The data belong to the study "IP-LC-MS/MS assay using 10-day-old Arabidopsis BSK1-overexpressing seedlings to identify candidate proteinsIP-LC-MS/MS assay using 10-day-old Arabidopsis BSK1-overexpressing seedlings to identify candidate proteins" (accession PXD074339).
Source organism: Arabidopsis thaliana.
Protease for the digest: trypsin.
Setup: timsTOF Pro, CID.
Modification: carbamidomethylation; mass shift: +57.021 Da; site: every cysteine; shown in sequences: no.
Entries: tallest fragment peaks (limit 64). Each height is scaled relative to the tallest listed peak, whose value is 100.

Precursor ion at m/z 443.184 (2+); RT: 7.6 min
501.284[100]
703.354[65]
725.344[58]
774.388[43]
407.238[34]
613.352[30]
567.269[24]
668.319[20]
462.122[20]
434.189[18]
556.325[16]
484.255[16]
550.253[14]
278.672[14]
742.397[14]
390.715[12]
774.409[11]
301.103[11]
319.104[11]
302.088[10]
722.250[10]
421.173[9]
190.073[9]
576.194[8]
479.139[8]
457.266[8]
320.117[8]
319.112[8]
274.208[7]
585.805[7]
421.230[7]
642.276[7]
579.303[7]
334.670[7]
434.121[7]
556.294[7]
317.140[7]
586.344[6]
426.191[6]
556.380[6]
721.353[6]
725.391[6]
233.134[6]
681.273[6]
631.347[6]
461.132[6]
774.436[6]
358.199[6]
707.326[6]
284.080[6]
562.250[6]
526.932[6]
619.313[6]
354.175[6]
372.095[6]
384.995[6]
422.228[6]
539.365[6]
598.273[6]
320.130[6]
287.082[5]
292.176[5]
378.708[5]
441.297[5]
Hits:
1. CGTCPYK: strong, 90%
PTMs: only the fixed ones
Matched intensity: 22%
Bond coverage: 5 of 6
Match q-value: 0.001
Precursor neutral mass: 884.353 Da
Stretches of unproven order: Y6-K7
Fragment assignments: 407.24 = y3; 567.27 = y4; 668.32 = y5; 725.34 = y6; 319.10 = b3; 479.14 = b4; 576.19 = b5; 707.33 = y6-H2O; 301.10 = b3-H2O; 461.13 = b4-H2O